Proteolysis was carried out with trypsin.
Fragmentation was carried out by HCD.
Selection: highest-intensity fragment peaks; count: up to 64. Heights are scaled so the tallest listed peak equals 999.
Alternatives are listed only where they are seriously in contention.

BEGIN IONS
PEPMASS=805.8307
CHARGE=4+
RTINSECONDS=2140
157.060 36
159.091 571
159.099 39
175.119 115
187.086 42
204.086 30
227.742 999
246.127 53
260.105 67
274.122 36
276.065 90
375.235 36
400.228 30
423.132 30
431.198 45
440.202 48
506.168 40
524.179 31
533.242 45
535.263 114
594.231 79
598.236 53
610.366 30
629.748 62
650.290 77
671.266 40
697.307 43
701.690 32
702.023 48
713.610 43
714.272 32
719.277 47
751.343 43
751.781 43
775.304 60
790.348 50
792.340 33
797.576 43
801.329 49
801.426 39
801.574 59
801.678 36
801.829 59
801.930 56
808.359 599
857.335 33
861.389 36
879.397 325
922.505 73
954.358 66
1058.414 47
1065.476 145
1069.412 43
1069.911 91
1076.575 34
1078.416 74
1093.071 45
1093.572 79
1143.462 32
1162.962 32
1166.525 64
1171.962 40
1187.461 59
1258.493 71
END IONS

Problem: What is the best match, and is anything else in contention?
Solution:
#1 VC(cam)SGHGVC(cam)SNEATC(cam)IC(cam)DFTWAGTDC(cam)SIR [almost certain]

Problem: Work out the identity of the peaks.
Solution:
m/z 808.359: y7
m/z 159.091: imm(W)
m/z 879.397: y8
m/z 1065.476: y9
m/z 175.119: y1
m/z 535.263: y4
m/z 1069.911: b19-NH3^2
m/z 276.065: C(cam)D internal
m/z 594.231: b11^2
m/z 650.290: y5
m/z 1078.416: b19^2
m/z 1258.493: b12
m/z 260.105: b2
m/z 954.358: b17^2
m/z 1166.525: y10
m/z 629.748: b12^2
m/z 1187.461: b11
m/z 801.829: parent-NH3^4 13C
m/z 801.574: parent-NH3^4
m/z 598.236: b6
m/z 246.127: C(cam)I-CO internal
m/z 790.348: y7-H2O
m/z 801.329: parent-H2O^4
m/z 440.202: y8^2
m/z 1058.414: b10
m/z 431.198: y8-H2O^2
m/z 533.242: y9^2
m/z 751.343: y6
m/z 751.781: b14-NH3^2
m/z 1069.412: b19-H2O^2
m/z 697.307: b7
m/z 671.266: b13-H2O^2
m/z 375.235: y3
m/z 274.122: C(cam)I internal
m/z 861.389: y8-H2O
m/z 857.335: b8
m/z 524.179: C(cam)DFT internal
m/z 423.132: C(cam)DF internal

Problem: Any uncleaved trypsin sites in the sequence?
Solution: No, none.